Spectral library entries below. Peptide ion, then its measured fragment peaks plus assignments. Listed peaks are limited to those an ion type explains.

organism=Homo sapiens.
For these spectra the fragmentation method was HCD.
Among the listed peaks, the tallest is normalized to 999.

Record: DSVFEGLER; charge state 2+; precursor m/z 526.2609
120.0814 123 immonium F
158.0927 11 y_1-NH3
175.0719 105 a_2
175.1196 112 y_1
185.0564 52 b_2-H2O
203.0669 115 b_2
219.1500 72 internal-VF-CO
247.1449 35 internal-VF
249.1242 40 internal-FE-CO
274.1414 15 a_3
277.1191 53 internal-FE
284.1250 251 b_3-H2O
287.1350 25 y_2-NH3
302.1352 68 b_3
304.1627 32 y_2
334.1398 18 internal-FEG
375.6940 16 y_6++
417.2477 21 y_3
457.2425 21 y_4-NH3
474.2685 437 y_4
585.3005 48 y_5-H2O
603.3117 446 y_5
732.3693 12 y_6-H2O
733.3561 29 y_6-NH3
750.3801 999 y_6
849.4479 146 y_7
Assignment confidence: firm

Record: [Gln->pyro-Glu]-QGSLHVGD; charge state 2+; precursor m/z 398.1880
110.0723 446 immonium H
116.0352 94 y_1-H2O
127.0510 40 internal-GS-H2O
129.1032 153 internal-VG-CO
134.0458 673 y_1
141.0668 80 a_2
145.0622 45 internal-GS
157.0981 97 internal-VG
169.0620 206 b_2
173.0569 134 y_2-H2O
191.0675 468 y_2
209.1411 184 internal-HV-CO
228.0993 39 a_3
237.1362 294 internal-HV
251.1515 157 internal-LH
256.0939 45 b_3
272.1263 31 y_3-H2O
290.1368 103 y_3
294.1583 39 internal-HVG
305.1539 44 y_6-H2O++
314.1608 112 y_6++
320.1743 43 internal-SLH-H2O
333.6670 54 y_7-H2O++
338.1845 165 internal-SLH
350.2200 79 internal-LHV
409.1852 80 y_4-H2O
427.1962 448 y_4
437.2549 73 internal-SLHV
478.2442 497 a_5
488.2284 141 b_5-H2O
506.2394 999 b_5
522.2724 31 y_5-H2O
540.2818 160 y_5
577.3145 136 a_6
587.2966 35 b_6-H2O
605.3076 210 b_6
627.3131 76 y_6
644.3188 67 b_7-H2O
662.3301 289 b_7
Assignment confidence: firm

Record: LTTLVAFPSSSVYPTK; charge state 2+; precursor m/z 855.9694
120.0809 40 immonium F
129.1022 88 y_1-H2O
136.0761 35 immonium Y
215.1389 40 b_2
298.1763 133 b_3-H2O
314.2084 25 internal-TLV
316.1871 43 b_3
345.2140 181 y_3
401.2779 45 a_4
411.2617 88 b_4-H2O
429.2705 143 b_4
508.2796 85 y_4
510.3304 93 b_5-H2O
528.3379 156 b_5
581.3648 128 b_6-H2O
599.3759 144 b_6
641.8480 29 y_12++
718.4481 26 a_7
728.4370 148 b_7-H2O
739.9023 37 y_14-H2O++
746.4481 143 b_7
781.4131 77 y_7
847.4501 42 parent-NH3++
868.4363 35 y_8
965.4933 999 y_9
1112.5641 644 y_10
1183.6014 824 y_11
1282.6644 321 y_12
1395.7572 33 y_13
Assignment confidence: firm

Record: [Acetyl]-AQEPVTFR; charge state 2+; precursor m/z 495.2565
114.0551 107 b_1
169.1331 37 internal-PV-CO
175.1187 48 y_1
197.1280 19 internal-PV
214.1185 33 a_2
230.1132 30 internal-QE-CO
240.0975 51 internal-QE-H2O
242.1130 212 b_2
258.1080 125 internal-QE
280.1647 10 internal-PVT-H2O
298.1754 17 internal-PVT
310.1810 97 y_5++
322.1865 41 y_2
371.1554 23 b_3
406.2086 18 y_3-NH3
423.2338 113 y_3
429.7262 85 y_7-H2O++
522.3033 49 y_4
601.3461 13 y_5-H2O
602.3300 38 y_5-NH3
619.3551 999 y_5
730.3868 46 y_6-H2O
748.3973 218 y_6
859.4270 55 y_7-NH3
876.4543 18 y_7
Assignment confidence: firm